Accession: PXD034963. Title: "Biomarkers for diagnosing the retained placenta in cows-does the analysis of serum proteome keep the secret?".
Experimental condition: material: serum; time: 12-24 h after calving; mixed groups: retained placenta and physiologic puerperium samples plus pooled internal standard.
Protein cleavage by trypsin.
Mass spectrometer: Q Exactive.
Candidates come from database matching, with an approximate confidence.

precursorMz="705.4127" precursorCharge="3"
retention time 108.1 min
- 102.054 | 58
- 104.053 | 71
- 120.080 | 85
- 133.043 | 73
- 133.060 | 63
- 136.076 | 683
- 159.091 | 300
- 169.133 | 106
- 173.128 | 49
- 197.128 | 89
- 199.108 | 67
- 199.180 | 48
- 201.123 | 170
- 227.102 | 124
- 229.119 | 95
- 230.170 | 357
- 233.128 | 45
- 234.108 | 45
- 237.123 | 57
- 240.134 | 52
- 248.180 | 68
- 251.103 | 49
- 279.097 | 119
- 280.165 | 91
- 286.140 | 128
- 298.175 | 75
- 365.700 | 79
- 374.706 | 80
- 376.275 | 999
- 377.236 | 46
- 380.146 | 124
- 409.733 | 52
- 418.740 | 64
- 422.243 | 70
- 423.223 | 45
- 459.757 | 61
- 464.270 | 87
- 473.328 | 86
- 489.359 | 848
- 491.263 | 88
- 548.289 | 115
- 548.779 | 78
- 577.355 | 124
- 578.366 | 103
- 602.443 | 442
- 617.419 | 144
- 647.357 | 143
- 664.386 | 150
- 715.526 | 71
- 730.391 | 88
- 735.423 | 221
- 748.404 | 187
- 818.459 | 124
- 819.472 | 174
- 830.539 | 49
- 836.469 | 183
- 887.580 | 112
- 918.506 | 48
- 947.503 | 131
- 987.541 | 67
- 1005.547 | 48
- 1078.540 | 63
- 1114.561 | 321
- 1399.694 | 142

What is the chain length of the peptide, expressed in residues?
The peptide has 15 residues.

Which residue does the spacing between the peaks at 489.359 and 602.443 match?
The separation is 113.084, consistent with leucine or isoleucine (L/I) at residue mass 113.084.

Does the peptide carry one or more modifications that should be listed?
Yes, modified as follows: a TMT 6/10/11-plex tag on the N-terminus and a TMT 6/10/11-plex tag on K15.

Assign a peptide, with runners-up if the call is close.
[TMT6plex]-FSISATYDLGDILLK[TMT6plex] (secure, 99%)

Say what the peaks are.
y(1) +K[TMT6plex] = 376.275, y(2) +L = 489.359, y(3) +L = 602.443, y(4) +I = 715.526, y(6) +GD = 887.580, b(1) +[TMT6plex]-F = 377.236, b(2) +S = 464.270, b(3) +I = 577.355, b(4) +S = 664.386, b(5) +A = 735.423, b(6) +T = 836.469, b(8) +YD = 1114.561, b(11) +LGD = 1399.694, b(6)-H2O = 818.459, internal SI-CO = 173.128, internal SI = 201.123, internal DL = 229.119, internal YD-CO = 251.103, internal YD = 279.097, internal DLG = 286.140, internal TYD = 380.146, F immonium = 120.080, Y immonium = 136.076, intact tag = 230.170

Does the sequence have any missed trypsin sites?
No site was missed.